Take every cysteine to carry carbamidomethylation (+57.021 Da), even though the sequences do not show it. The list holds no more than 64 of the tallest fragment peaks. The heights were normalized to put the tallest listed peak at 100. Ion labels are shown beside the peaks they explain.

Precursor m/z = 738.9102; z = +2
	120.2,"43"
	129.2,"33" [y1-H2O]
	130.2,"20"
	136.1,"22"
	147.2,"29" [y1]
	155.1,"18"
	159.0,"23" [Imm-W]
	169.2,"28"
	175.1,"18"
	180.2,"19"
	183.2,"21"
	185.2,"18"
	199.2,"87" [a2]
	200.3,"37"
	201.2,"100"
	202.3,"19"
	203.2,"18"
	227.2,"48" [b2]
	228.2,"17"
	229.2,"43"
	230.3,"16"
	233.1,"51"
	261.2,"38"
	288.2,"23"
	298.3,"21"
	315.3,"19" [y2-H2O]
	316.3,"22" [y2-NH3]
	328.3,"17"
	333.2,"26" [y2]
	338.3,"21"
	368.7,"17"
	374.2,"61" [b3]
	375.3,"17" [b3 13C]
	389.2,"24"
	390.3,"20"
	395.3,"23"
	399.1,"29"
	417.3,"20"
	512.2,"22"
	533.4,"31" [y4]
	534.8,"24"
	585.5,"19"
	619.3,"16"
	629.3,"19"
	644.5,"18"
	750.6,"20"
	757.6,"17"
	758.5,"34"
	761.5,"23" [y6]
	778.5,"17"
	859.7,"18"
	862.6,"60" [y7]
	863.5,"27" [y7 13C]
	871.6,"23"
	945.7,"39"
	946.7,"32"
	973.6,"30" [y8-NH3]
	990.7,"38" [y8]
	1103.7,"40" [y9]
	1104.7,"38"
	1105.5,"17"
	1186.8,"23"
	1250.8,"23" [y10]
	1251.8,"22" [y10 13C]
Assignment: IIM[Oxidation]LQTLDSLWK - secure
Modified residues: oxidation on M3 | Theoretical neutral mass: 1475.8058 Da | Error: +0.0 ppm | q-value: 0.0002 | Source protein: Protein translocase subunit SecA (secA, P57297) | Residues: 765-776 | Neutral mass: 1475.806 Da | Order not shown by the fragments: L7-D8, S9-L10

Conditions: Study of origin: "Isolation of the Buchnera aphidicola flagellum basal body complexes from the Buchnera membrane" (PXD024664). Organism of origin: Buchnera aphidicola str. APS (Acyrthosiphon pisum). Sample details: strain: APS (symbiont of Acyrthosiphon pisum); material: Buchnera cells isolated from pea aphids; host: Acyrthosiphon pisum line LSR1, 4th instar. The digesting enzyme was trypsin. Instrument | Orbitrap Fusion. Fragment m/z values are accurate only to about 0.5.